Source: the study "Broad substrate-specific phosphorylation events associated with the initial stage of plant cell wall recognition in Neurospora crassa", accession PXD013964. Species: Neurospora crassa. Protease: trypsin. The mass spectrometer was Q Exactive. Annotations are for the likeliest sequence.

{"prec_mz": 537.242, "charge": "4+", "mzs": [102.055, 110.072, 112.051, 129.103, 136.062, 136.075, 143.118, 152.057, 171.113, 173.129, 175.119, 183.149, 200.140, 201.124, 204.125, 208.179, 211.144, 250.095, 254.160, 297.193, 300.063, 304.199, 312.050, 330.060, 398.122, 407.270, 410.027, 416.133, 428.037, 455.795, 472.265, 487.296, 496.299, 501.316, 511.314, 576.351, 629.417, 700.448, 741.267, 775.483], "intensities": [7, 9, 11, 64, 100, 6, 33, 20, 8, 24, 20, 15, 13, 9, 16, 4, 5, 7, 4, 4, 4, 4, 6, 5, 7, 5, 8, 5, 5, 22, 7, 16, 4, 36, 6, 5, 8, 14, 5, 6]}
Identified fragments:
| m/z | ion |
|---|---|
| 175.119 | y1 +R |
| 501.316 | y4 +PTK |
| 629.417 | y5 +K |
| 700.448 | y6 +A |
| 407.270 | y7++ +L |
| 455.795 | y8++ +P |
| 304.199 | y8+++ |
| 171.113 | b2 +AV |
| 511.314 | y9-H2O++ |
| 143.118 | a2 |
| 297.193 | internal AKP |
| 102.055 | imm. E |
Peptide: AVKDES[+79.9663]S[+79.9663]DDEPLAKPTKR, 90%
PTMs: phosphorylation on S6 and phosphorylation on S7
Formula: C83H142N24O38P2
Theoretical neutral mass: 2144.9392 Da
Share of listed intensity explained: 30%
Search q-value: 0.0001
Protein's organism: Neurospora crassa
Neutral mass: 2144.939 Da
Residues the ladder does not order: A1-V2, K3-E10, P15-K17